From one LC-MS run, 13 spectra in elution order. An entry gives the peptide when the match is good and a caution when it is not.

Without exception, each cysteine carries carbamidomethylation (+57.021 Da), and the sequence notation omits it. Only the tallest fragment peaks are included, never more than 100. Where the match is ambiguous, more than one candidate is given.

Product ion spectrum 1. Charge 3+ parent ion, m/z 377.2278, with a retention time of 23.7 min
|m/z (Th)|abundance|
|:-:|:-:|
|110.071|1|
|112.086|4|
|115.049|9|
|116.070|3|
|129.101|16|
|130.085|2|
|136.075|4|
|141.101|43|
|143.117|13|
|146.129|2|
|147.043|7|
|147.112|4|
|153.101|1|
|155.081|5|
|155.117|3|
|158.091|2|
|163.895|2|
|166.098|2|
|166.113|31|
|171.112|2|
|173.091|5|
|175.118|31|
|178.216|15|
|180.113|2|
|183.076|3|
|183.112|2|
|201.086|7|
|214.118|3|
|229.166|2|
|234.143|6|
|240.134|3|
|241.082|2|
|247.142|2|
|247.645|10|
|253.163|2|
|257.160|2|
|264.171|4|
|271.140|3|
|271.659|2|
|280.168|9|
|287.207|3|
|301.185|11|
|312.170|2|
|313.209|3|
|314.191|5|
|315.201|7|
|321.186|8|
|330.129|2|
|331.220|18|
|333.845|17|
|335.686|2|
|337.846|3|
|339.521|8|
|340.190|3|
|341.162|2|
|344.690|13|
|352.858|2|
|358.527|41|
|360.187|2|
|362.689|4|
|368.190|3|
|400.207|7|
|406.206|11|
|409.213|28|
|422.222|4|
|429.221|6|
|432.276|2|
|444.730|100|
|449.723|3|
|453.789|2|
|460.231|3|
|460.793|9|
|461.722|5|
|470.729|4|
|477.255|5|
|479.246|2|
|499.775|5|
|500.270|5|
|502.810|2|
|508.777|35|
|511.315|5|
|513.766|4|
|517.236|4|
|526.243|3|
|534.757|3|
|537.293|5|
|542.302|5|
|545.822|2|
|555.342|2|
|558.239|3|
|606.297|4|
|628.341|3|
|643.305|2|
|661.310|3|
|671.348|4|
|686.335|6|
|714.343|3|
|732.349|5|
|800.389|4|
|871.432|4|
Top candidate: not identified
Precursor neutral mass: 1128.662 Da

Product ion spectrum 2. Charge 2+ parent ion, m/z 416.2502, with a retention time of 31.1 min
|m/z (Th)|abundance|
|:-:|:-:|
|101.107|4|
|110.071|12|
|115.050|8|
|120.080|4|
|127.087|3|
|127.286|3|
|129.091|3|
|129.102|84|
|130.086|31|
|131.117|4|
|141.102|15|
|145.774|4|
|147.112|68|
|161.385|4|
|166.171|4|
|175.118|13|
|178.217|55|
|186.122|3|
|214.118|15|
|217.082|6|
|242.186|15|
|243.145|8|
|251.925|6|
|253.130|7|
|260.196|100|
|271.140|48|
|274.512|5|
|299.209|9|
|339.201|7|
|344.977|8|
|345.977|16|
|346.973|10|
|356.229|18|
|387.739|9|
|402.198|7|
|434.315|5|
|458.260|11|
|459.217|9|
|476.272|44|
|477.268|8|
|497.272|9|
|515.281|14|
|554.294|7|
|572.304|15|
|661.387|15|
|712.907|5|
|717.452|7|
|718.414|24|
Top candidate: unassigned
Precursor neutral mass: 830.486 Da

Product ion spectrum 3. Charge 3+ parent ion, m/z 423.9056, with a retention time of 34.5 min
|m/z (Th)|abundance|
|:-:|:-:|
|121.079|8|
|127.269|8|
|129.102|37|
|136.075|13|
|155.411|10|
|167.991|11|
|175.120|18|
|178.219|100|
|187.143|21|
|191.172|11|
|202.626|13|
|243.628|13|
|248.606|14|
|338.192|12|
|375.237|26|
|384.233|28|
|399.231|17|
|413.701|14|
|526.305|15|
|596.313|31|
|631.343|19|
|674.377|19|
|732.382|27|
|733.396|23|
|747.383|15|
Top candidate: RLNPDGK(+114.04)SIR (70%); or none of these (30%)
Precursor neutral mass: 1268.695 Da
What each peak is: 175.120 [y1] | 375.237 [y3] | 384.233 [b3] | 596.313 [b5]

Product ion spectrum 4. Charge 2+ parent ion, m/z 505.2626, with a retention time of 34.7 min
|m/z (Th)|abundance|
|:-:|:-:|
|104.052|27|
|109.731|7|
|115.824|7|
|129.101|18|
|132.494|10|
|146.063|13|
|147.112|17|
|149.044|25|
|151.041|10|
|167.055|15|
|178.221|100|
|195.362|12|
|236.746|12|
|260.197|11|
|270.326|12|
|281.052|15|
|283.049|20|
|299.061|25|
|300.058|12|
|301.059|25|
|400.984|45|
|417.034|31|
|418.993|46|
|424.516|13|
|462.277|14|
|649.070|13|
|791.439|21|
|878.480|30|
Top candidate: MSSK(+114.04)AMLK (95%)
Chemical formula: C41H76N12O13S2
From protein: Nucleoporin p58/p45 (NUP58, Q9BVL2)
Precursor neutral mass: 1008.511 Da
What each peak is: 104.052 [imm. M] | 129.101 [y1-H2O] | 147.112 [y1] | 260.197 [y2] | 462.277 [y4] | 791.439 [y6] | 878.480 [y7]

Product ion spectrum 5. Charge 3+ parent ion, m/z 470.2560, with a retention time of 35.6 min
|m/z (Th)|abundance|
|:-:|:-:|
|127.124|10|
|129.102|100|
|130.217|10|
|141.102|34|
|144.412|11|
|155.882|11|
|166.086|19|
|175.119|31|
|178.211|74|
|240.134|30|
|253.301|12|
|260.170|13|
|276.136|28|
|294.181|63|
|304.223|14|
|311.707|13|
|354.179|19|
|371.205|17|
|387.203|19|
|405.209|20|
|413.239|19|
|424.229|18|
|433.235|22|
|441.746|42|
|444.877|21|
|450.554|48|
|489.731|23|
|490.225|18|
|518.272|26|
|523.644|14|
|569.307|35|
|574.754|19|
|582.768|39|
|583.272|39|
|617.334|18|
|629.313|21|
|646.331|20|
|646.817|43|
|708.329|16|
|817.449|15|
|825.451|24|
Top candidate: no peptide assigned
Precursor neutral mass: 1407.746 Da

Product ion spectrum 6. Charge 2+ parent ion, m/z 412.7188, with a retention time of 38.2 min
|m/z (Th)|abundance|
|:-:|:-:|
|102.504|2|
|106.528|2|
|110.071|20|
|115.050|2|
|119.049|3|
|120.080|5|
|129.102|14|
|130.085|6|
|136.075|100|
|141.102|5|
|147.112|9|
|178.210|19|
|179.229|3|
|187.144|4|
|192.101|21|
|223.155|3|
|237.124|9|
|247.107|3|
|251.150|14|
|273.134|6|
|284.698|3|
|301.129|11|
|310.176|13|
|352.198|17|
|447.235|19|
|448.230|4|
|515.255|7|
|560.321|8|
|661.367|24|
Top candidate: not identified
Precursor neutral mass: 823.423 Da

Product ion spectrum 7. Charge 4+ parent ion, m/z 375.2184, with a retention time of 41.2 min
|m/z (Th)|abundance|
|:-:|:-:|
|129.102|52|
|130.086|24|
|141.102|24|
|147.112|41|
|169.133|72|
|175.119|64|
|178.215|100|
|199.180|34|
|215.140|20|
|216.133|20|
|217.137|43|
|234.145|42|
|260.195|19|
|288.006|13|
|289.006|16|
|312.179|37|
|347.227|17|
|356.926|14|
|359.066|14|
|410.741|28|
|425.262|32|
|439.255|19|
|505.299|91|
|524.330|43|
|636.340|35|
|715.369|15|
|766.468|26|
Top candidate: unknown
Precursor neutral mass: 1496.844 Da

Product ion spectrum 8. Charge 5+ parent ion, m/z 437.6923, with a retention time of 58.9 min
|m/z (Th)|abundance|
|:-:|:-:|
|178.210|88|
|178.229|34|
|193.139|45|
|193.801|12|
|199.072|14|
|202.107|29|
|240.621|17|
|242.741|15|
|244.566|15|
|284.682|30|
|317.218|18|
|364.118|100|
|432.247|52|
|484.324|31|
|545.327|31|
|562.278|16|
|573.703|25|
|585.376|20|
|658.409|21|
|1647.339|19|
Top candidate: no confident match
Precursor neutral mass: 2183.425 Da

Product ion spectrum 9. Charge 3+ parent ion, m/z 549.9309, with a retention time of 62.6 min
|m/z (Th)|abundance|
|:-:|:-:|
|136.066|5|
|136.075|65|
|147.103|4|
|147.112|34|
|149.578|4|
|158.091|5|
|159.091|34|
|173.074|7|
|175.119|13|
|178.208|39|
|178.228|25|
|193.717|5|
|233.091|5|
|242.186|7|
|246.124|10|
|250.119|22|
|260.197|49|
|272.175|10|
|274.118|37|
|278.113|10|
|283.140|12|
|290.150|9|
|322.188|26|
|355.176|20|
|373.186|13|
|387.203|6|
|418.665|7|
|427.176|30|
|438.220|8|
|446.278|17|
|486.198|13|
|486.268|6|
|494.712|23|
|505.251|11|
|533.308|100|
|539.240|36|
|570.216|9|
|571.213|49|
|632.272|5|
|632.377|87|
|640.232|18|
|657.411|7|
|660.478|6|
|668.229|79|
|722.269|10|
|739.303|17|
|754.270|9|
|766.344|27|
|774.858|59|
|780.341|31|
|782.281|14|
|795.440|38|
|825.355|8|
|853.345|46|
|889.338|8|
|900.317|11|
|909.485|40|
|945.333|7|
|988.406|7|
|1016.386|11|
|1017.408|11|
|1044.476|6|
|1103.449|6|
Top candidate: unknown
Precursor neutral mass: 1646.771 Da

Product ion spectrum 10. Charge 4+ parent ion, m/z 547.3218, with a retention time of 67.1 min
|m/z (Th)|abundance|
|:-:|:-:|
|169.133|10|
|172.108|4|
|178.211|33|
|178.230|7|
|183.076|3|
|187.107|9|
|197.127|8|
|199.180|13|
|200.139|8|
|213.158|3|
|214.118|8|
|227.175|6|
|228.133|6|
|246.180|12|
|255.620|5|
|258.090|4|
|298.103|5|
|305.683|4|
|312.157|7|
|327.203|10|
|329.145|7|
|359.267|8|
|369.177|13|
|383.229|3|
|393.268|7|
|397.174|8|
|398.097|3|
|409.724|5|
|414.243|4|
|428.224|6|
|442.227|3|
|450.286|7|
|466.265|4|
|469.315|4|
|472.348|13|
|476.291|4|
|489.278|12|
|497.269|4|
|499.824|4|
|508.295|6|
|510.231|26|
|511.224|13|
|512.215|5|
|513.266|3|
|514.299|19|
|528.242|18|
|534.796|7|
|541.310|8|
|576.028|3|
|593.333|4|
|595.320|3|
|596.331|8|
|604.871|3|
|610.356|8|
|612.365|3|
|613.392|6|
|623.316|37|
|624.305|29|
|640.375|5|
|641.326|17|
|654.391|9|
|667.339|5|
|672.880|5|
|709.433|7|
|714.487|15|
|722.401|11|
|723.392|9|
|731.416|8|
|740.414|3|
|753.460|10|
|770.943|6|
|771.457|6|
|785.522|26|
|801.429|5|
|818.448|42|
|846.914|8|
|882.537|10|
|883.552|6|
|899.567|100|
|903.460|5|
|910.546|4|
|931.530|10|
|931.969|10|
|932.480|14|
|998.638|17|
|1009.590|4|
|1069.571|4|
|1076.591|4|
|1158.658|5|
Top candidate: no reliable match
Precursor neutral mass: 2185.258 Da

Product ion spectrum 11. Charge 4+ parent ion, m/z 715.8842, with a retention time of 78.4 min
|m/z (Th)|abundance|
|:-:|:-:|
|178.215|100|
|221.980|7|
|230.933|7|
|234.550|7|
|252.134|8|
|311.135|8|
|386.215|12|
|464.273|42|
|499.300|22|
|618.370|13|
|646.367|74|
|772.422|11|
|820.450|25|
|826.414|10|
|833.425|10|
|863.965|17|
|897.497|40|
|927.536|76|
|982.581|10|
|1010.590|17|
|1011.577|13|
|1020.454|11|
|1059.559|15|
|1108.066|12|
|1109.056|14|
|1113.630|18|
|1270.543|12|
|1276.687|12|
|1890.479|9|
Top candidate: no peptide assigned
Precursor neutral mass: 2859.508 Da

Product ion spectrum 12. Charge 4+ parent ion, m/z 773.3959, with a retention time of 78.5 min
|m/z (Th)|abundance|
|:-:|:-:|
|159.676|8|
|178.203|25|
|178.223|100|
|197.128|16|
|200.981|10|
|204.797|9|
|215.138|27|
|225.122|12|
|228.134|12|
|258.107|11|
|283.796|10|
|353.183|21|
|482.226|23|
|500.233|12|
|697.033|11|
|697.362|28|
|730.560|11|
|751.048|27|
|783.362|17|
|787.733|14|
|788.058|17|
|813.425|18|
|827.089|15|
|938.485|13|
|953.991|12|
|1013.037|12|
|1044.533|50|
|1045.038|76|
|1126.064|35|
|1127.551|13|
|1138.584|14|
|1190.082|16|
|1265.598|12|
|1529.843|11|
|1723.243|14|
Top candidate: ELQELVQYPVEHPDKFLK(+114.04)FGM(+15.99)TPSK (65%); or ELQELVQYPVEHPDK(+114.04)FLKFGM(+15.99)TPSK (20%)
Localization is not certain.
From protein: Transitional endoplasmic reticulum ATPase (VCP, P55072)
Precursor neutral mass: 3089.554 Da
What each peak is for the first candidate: 215.138 [a2] | 225.122 [b2-H2O] | 353.183 [b3-H2O] | 482.226 [b4-H2O] | 500.233 [b4] | 751.048 [y18+++] | 783.362 [y7] | 813.425 [y13++] | 1044.533 [y17++] | 1045.038 [y17++ 13C] | 1126.064 [y18++] | 1138.584 [y9] | 1190.082 [y19++]

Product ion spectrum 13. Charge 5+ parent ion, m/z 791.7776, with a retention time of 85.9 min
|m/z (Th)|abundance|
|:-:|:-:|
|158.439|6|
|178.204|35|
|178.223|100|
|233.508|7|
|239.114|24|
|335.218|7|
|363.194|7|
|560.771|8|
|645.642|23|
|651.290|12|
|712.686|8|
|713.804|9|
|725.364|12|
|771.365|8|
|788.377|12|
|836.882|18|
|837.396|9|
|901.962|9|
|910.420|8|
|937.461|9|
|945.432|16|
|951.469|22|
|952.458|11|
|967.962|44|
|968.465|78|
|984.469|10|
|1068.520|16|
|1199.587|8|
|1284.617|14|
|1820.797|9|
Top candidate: none found
Precursor neutral mass: 3953.852 Da

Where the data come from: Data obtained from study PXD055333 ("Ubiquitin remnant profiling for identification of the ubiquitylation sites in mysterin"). Organism(s): Homo sapiens. The study maps ubiquitylation sites in the ubiquitin ligase mysterin by ubiquitin remnant (K-ε-GG) profiling. HEK293T cells transiently expressed FLAG-tagged wild-type mysterin or its RING finger, RZ finger, ATPase, or combined mutants, or an empty mock control, each in duplicate. Experimental condition: strain: HEK293T; material: cells; genotype: mysterin ATPase mutant (K2426A/K2775A) overexpression; extract: K-ε-GG ubiquitin remnant peptide enrichment. Digested with trypsin. Spectra from Orbitrap Fusion Lumos, fragmentation method HCD.